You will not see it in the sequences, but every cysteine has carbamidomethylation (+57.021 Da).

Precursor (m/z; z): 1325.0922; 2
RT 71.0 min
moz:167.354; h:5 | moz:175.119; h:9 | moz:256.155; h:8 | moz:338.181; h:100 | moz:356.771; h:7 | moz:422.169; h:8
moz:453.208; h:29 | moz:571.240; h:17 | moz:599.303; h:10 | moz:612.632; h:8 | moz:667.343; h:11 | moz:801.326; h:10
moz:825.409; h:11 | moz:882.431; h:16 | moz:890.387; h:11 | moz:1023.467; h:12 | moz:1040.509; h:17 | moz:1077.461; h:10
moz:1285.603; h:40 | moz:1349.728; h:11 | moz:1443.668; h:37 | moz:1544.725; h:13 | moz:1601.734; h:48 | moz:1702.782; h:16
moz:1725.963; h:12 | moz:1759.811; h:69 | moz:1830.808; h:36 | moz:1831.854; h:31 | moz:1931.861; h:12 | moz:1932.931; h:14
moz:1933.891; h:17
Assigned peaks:
175.119  y1+
338.181  y2+
453.208  y3+
667.343  y5+
825.409  y7+
882.431  y8+
1040.509  y10+
1285.603  y13+
1443.668  y15+
1544.725  y16+
1601.734  y17+
1702.782  y18+
1759.811  y19+
1931.861  y21+
890.387  b9+
1023.467  y10-NH3+
571.240  b6-H2O+
801.326  b8-H2O+
Potential peptides:
  VEDSGTETAGTGTGTGSTGTGGTTIDYR: 99%
Chemical formula: C105H169N31O49 | Calculated mass: 2648.1685 Da | Matched intensity: 73% | Cleavages seen: 14 of 27 | Taxon: Bdellovibrio bacteriovorus | Measured neutral mass: 2648.170 Da | Order not fixed by the main ion series: V1-E7, T8-A9, G14-T15, G16-T18, G19-T20, G22-T23, T24-I25

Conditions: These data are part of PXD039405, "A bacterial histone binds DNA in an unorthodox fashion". Sample details: organism: Bdellovibrio bacteriovorus; material: cells; extract: whole cell extract; method: Q Exactive, HCD, 120 min gradient. Proteolysis: trypsin. Dissociation method: HCD.